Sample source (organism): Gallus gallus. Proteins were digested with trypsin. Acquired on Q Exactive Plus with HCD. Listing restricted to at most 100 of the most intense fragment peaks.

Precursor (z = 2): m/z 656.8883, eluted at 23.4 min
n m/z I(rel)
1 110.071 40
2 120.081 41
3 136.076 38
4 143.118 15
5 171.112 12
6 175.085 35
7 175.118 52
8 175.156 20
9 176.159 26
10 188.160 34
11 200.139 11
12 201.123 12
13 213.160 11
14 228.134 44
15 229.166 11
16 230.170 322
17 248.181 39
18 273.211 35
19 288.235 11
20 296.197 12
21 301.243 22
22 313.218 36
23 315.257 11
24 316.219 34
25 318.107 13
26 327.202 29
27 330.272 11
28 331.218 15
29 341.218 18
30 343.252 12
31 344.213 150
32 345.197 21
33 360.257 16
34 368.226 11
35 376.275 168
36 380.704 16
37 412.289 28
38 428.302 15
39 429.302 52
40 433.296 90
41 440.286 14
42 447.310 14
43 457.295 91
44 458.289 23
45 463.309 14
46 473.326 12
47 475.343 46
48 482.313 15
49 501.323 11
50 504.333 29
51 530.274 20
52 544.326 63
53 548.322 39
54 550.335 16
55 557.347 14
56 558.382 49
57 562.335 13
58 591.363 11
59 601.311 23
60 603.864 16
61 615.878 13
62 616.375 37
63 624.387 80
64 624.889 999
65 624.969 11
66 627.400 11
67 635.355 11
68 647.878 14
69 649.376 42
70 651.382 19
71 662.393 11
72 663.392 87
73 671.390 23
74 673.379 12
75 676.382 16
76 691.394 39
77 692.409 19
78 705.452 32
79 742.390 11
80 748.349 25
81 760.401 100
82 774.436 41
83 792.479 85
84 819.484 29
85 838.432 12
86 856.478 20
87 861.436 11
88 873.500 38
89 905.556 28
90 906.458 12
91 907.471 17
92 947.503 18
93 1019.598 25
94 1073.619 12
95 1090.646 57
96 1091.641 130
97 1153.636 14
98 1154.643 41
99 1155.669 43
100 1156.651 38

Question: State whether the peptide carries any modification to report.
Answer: Yes, specifically a TMT 6/10/11-plex tag on the N-terminus, oxidation on M5 and a TMT 6/10/11-plex tag on K7.

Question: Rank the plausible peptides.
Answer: [TMT6plex]-NISFM[Oxidation]VK[TMT6plex] (confidence 0.99)

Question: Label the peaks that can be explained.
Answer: {"120.081": "immonium F", "230.170": "intact tag", "316.219": "a1", "344.213": "b1", "376.275": "y1", "429.302": "a2", "457.295": "b2", "475.343": "y2", "544.326": "b3", "558.382": "y3-CH4SO", "624.889": "prec-CH4SO^2", "647.878": "prec-H2O^2", "673.379": "b4-H2O", "691.394": "b4", "705.452": "y4-CH4SO", "774.436": "b5-CH4SO", "792.479": "y5-CH4SO", "838.432": "b5", "856.478": "y5", "873.500": "b6-CH4SO"}